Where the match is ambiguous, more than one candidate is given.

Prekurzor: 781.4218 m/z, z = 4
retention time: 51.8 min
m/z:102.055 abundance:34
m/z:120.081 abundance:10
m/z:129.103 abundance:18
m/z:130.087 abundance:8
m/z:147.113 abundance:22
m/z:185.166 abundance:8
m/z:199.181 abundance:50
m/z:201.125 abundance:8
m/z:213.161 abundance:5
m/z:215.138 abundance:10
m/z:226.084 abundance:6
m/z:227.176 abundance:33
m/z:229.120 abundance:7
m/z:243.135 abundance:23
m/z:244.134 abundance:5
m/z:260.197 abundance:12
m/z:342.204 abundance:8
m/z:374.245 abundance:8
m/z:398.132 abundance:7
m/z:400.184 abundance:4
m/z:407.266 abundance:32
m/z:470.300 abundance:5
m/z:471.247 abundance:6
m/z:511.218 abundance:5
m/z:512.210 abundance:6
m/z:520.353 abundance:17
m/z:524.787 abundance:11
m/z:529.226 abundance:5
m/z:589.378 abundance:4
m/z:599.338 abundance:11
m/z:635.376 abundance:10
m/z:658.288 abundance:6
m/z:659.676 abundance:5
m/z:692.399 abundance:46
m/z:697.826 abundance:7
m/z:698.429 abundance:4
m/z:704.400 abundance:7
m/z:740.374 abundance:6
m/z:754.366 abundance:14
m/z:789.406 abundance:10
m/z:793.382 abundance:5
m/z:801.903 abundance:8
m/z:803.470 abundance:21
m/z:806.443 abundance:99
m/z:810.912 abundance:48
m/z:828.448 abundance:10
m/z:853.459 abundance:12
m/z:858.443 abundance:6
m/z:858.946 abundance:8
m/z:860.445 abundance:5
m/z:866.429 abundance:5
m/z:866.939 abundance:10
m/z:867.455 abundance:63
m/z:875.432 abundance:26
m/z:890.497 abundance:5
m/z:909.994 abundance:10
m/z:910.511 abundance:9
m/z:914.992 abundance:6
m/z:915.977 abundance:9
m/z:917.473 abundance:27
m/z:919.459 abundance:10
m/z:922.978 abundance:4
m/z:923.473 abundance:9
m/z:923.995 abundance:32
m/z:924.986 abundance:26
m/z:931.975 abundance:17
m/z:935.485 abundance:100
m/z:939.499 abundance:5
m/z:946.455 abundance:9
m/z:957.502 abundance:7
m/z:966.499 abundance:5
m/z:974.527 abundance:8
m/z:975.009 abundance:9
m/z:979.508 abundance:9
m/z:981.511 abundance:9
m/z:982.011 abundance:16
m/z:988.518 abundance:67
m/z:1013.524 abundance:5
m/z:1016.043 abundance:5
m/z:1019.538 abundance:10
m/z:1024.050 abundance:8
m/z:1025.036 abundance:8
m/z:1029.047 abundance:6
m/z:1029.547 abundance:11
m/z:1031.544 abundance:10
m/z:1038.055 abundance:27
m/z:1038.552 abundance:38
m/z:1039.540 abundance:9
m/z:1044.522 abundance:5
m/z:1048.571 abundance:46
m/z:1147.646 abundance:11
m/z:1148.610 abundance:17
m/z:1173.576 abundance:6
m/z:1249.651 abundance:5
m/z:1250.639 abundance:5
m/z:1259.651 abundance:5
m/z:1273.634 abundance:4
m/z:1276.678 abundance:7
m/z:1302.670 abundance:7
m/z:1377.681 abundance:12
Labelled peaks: y8 at 935.485; y7 at 806.443; b17^2 at 988.518; b15^2 at 867.455; a2 at 199.181; b14^2 at 810.912; y9 at 1048.571; y6 at 692.399; b18^2 13C at 1038.552; imm. E at 102.055; b2 at 227.176; y3 at 407.266; b16^2 at 923.995; y8-H2O at 917.473; b18^2 at 1038.055; internal IE at 243.135; y1 at 147.113; b7 at 803.470; y1-H2O at 129.103; y4 at 520.353; b12 at 1377.681; y2 at 260.197; y9^2 at 524.787; b18-NH3^2 at 1029.547; y10 at 1147.646; b9 at 1019.538; internal IE-CO at 215.138; y9-NH3 at 1031.544; y5 at 635.376; imm. F at 120.081; b17-H2O^2 at 979.508; y1-NH3 at 130.087; b3 at 374.245; b14-H2O^2 at 801.903; b15-NH3^2 at 858.946; internal VL-CO at 185.166; internal DII at 342.204; internal DI-CO at 201.125; internal DI at 229.120; y11 at 1276.678; b6 at 704.400; b15-H2O^2 at 858.443; b16-H2O^2 at 914.992; b18-H2O^2 at 1029.047; internal DIIE at 471.247; b8 at 890.497; internal KDII at 470.300; internal VL at 213.161; y11-NH3 at 1259.651; internal NGDI at 400.184; b5 at 589.378
Potential peptides:
1. IIFSKDVSEETQKDIIEVLENGDIFLK: 0.99
Share of listed intensity explained: 72%
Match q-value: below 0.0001
Protein match: Type-2 serine--tRNA ligase (serS, O30520)
Position in protein: 9-35
Protein's organism: Methanococcus maripaludis
Precursor neutral mass: 3121.658 Da
Residues the ladder does not order: S4-K5, E10-Q12, K13-D14

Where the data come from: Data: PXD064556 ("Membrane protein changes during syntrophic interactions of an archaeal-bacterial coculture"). Species listed for the study: Nitratidesulfovibrio vulgaris str. Hildenborough and Methanococcus maripaludis S2. The sample: treatment: monoculture; material: whole cells; medium: CCMA medium, anaerobic, 37 °C; time: stationary phase. Digestion was done with trypsin. Mass spectrometer Orbitrap Exploris 480, fragmentation HCD.